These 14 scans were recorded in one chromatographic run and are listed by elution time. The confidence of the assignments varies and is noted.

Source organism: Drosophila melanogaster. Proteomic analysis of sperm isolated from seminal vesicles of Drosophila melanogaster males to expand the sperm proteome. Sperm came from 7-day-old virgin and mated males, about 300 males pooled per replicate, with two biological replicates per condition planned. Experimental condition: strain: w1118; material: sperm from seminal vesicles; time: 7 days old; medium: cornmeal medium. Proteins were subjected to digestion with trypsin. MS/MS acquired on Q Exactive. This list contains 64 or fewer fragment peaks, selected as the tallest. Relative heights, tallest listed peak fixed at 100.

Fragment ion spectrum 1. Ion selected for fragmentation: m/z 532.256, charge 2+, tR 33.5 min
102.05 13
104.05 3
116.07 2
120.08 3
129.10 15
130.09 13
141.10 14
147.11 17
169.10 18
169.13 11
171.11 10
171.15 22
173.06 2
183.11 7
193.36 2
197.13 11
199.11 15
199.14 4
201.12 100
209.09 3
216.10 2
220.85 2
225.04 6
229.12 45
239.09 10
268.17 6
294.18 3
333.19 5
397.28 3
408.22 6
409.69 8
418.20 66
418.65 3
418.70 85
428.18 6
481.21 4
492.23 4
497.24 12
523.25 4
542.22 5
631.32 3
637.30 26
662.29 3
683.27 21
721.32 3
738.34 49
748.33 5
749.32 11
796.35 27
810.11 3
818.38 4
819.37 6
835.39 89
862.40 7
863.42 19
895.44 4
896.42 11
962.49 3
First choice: VEPTNDNFK
Confidence in the match: almost certain
Alternative assignments: none
Ion assignments: 102.05 (immonium E); 120.08 (immonium F); 129.10 (y1-H2O); 130.09 (y1-NH3); 147.11 (y1); 171.11 (internal-PT-CO); 199.11 (internal-PT); 201.12 (a2); 216.10 (internal-TN); 229.12 (b2); 294.18 (y2); 408.22 (y3); 418.20 (y7++); 428.18 (internal-PTND); 523.25 (y4); 637.30 (y5); 738.34 (y6); 835.39 (y7)

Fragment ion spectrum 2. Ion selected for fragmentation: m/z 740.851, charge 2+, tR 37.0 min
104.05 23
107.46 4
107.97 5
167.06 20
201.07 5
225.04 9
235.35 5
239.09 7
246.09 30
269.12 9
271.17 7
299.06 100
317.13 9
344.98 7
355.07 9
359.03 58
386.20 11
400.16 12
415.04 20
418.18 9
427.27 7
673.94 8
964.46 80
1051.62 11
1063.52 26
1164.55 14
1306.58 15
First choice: unknown

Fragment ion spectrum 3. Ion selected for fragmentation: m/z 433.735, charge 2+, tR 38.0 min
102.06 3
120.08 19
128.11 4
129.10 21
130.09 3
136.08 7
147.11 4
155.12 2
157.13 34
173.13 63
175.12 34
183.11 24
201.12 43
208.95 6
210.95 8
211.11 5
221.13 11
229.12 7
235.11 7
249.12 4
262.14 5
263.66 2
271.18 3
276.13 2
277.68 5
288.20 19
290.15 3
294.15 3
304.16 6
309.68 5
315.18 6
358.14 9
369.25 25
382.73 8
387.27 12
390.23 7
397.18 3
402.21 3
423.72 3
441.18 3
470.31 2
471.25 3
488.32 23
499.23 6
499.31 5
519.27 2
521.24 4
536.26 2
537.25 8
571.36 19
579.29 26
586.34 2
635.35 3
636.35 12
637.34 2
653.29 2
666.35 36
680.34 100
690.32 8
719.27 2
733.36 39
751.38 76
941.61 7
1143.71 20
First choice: SLFEKDK
Confidence in the match: about even
Alternative assignments: SIFEKDK (about even)
Leucine and isoleucine cannot be told apart here.
Ion assignments, taking the likeliest candidate: 102.06 (immonium E); 120.08 (immonium F); 129.10 (y1-H2O); 130.09 (y1-NH3); 147.11 (y1); 173.13 (a2); 183.11 (b2-H2O); 201.12 (b2); 262.14 (y2); 390.23 (y3); 519.27 (y4); 666.35 (y5)

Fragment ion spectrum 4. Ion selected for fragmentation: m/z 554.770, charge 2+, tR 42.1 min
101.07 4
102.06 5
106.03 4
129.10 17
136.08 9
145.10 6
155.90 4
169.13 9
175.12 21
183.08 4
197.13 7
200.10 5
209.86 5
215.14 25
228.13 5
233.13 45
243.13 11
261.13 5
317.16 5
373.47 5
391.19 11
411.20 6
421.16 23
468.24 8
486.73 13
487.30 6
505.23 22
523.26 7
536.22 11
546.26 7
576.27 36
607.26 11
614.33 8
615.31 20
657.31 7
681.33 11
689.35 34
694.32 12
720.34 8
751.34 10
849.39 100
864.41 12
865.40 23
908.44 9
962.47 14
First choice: not identified
Part of the spectrum fits: M(+15.99)LC(+57.02)LANSER, charge 2, m/z 555.26; its peaks: 175.12 (y1); 261.13 (b2); 391.19 (y3); 421.16 (b3); 505.23 (y4); 849.39 (y7); 962.47 (y8)

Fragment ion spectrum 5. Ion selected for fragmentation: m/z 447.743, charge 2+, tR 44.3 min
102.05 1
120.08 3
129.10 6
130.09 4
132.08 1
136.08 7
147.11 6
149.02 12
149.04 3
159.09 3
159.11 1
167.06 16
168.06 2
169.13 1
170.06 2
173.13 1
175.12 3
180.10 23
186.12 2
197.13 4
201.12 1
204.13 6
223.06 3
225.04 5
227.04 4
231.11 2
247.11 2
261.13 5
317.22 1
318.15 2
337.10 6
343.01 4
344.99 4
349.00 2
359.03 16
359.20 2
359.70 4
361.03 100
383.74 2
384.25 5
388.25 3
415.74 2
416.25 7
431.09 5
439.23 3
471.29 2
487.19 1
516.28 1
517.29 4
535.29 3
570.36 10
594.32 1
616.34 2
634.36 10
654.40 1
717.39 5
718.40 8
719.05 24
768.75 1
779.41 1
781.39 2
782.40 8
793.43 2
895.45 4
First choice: IM(+15.99)VM(+15.99)ALGK
Confidence in the match: highly likely
Alternative assignments: none
Ion assignments: 129.10 (y1-H2O); 130.09 (y1-NH3); 147.11 (y1); 186.12 (y2-H2O); 197.13 (b2-CH4SO); 204.13 (y2); 261.13 (b2); 317.22 (y3); 388.25 (y4); 415.74 (parent-CH4SO++); 439.23 (parent-NH3++); 471.29 (y5-CH4SO); 535.29 (y5); 570.36 (y6-CH4SO); 634.36 (y6); 717.39 (y7-CH4SO); 781.39 (y7)

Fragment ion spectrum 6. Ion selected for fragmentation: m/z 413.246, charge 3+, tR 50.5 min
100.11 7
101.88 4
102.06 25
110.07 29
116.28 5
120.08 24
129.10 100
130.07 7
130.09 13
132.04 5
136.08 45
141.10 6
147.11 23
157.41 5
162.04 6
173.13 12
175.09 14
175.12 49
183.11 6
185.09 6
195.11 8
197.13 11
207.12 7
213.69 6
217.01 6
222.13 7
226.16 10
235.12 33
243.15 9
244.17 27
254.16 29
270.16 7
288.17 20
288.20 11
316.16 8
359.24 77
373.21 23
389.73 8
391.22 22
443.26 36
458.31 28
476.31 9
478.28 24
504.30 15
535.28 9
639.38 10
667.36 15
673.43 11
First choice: RPHLYKPAQK
Confidence in the match: more likely than not
Alternative assignments: none
Ion assignments: 110.07 (immonium H); 129.10 (y1-H2O); 130.09 (y1-NH3); 136.08 (immonium Y); 147.11 (y1); 222.13 (y4++); 254.16 (b2); 373.21 (b3-H2O); 391.22 (b3); 443.26 (y4); 476.31 (a4); 504.30 (b4); 667.36 (b5)

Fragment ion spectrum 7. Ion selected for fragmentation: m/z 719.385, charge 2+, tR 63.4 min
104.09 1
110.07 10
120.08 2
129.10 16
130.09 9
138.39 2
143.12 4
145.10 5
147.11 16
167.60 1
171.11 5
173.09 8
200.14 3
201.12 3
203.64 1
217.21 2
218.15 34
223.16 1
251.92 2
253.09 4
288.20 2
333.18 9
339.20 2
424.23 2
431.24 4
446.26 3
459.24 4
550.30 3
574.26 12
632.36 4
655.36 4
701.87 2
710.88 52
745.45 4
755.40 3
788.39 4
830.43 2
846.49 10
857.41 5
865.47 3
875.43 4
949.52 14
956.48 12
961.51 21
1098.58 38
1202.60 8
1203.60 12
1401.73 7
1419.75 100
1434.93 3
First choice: EPIHDTLSVLDAK
Confidence in the match: almost certain
Alternative assignments: none
Ion assignments: 110.07 (immonium H); 129.10 (y1-H2O); 130.09 (y1-NH3); 147.11 (y1); 200.14 (y2-H2O); 201.12 (y2-NH3); 218.15 (y2); 253.09 (internal-HD); 333.18 (y3); 446.26 (y4); 459.24 (b4-H2O); 574.26 (b5-H2O); 632.36 (y6); 745.45 (y7); 788.39 (b7-H2O); 846.49 (y8); 875.43 (b8-H2O); 1098.58 (y10); 1202.60 (b11-H2O)

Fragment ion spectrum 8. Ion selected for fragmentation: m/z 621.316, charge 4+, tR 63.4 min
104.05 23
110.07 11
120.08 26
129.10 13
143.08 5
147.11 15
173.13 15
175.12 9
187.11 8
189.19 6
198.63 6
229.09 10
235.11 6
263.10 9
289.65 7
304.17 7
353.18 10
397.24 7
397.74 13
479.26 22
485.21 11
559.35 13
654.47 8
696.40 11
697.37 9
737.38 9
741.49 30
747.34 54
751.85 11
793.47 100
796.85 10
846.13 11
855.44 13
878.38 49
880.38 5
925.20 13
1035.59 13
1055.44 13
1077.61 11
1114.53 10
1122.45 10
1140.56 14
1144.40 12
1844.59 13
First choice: M(+15.99)VHTYVMVNNNQELPHATVLR
Confidence in the match: highly likely
Alternative assignments: none
Ion assignments: 104.05 (immonium M); 110.07 (immonium H); 175.12 (y1); 229.09 (internal-NN); 397.24 (y7++); 485.21 (b4); 559.35 (y5); 696.40 (y6); 747.34 (b6); 793.47 (y7); 878.38 (b7); 1035.59 (y9)

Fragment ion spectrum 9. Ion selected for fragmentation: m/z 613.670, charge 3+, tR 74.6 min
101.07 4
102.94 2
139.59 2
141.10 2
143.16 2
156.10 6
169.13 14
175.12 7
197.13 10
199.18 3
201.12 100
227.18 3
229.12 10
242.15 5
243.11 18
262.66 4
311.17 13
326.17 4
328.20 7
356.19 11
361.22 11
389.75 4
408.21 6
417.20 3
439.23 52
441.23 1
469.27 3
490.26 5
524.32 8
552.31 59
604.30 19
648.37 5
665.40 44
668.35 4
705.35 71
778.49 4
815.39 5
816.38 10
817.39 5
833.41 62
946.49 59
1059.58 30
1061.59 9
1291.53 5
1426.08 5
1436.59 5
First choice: DIPVNQIIIQTNESVR
Confidence in the match: almost certain
Alternative assignments: none
Ion assignments: 101.07 (immonium Q); 169.13 (internal-PV-CO); 175.12 (y1); 197.13 (internal-PV); 199.18 (internal-II-CO); 201.12 (a2); 227.18 (internal-II); 229.12 (b2); 242.15 (internal-QI); 243.11 (internal-NQ); 311.17 (internal-PVN); 326.17 (b3); 356.19 (internal-NQI); 361.22 (y3); 408.21 (y7-H2O++); 417.20 (y7++); 439.23 (internal-PVNQ); 469.27 (internal-NQII); 490.26 (y4); 552.31 (internal-PVNQI); 604.30 (y5); 665.40 (internal-PVNQII); 705.35 (y6); 815.39 (y7-H2O); 816.38 (y7-NH3); 833.41 (y7); 946.49 (y8); 1059.58 (y9)

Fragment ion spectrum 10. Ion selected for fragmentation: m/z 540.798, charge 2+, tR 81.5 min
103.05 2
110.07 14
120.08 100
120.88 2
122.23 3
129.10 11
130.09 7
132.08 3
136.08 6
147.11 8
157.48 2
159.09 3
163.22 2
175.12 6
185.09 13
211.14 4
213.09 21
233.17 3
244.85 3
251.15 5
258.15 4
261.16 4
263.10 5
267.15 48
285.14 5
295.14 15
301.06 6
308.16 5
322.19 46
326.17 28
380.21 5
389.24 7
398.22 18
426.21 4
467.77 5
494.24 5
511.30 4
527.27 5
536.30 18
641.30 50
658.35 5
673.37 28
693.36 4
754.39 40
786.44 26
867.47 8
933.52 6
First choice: FFLHFLEK
Confidence in the match: almost certain
Alternative assignments: none
Ion assignments: 110.07 (immonium H); 120.08 (immonium F); 129.10 (y1-H2O); 130.09 (y1-NH3); 147.11 (y1); 233.17 (internal-FL-CO); 251.15 (internal-LH); 258.15 (y2-H2O); 261.16 (internal-FL); 267.15 (a2); 285.14 (internal-HF); 295.14 (b2); 389.24 (y3); 398.22 (internal-FLH); 511.30 (internal-LHFL); 536.30 (y4); 673.37 (y5); 786.44 (y6); 933.52 (y7)
Further peaks fit a co-eluting peptide: DPLLFGDFR, charge 2, m/z 540.28; its peaks: 175.12 (y1); 213.09 (b2); 322.19 (y2); 326.17 (b3); 494.24 (y4); 641.30 (y5); 754.39 (y6); 867.47 (y7)

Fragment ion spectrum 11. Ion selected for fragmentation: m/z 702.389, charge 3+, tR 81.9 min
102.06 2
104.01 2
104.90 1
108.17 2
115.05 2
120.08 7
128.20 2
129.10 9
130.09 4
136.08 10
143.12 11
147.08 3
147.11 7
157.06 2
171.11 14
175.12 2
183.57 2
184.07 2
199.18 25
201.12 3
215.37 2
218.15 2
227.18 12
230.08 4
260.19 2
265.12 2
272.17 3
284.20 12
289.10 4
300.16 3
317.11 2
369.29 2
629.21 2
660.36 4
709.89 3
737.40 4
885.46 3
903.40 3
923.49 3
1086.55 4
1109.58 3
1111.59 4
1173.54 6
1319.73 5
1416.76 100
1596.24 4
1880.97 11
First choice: LLGLEYPPLSVYKEQLDK
Confidence in the match: highly likely
Alternative assignments: none
Ion assignments: 102.06 (immonium E); 129.10 (y1-H2O); 130.09 (y1-NH3); 136.08 (immonium Y); 143.12 (internal-LG-CO); 147.11 (y1); 171.11 (internal-LG); 199.18 (a2); 201.12 (internal-LS); 227.18 (b2); 284.20 (b3); 300.16 (internal-GLE); 660.36 (y11++); 923.49 (y7); 1109.58 (y9); 1319.73 (y11); 1416.76 (y12)

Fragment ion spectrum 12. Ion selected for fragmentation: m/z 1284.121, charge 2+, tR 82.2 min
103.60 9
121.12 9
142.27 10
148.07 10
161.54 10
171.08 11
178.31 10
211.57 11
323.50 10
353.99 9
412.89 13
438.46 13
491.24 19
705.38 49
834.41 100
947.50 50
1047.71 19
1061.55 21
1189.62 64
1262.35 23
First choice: ELSTSTGNM(+15.99)LDNVELIETLENTK
Confidence in the match: about even
Alternative assignments: none
Ion assignments: 491.24 (y4); 705.38 (y6); 834.41 (y7); 947.50 (y8); 1189.62 (y10)

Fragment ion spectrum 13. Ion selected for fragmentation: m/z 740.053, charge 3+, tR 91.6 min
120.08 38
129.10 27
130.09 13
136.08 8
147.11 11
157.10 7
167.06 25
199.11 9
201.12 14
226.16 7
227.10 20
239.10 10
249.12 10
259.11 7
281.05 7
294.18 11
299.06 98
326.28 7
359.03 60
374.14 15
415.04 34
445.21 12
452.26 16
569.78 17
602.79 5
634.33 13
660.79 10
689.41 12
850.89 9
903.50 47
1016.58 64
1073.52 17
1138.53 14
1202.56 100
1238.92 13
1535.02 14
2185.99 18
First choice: KPHLNVVDLPEM(+15.99)FLM(+15.99)GAFK
Confidence in the match: highly likely
Alternative assignments: none
Ion assignments: 120.08 (immonium F); 129.10 (y1-H2O); 130.09 (y1-NH3); 147.11 (y1); 226.16 (b2); 294.18 (y2); 374.14 (internal-PEM(+15.99)); 452.26 (b8++); 689.41 (b6); 903.50 (b8); 1016.58 (b9); 1202.56 (y10)

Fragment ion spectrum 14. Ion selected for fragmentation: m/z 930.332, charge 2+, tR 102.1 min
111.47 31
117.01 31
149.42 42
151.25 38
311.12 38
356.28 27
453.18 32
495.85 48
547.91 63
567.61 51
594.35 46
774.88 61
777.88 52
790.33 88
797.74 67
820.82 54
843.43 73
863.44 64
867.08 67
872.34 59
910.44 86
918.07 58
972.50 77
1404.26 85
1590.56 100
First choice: unidentified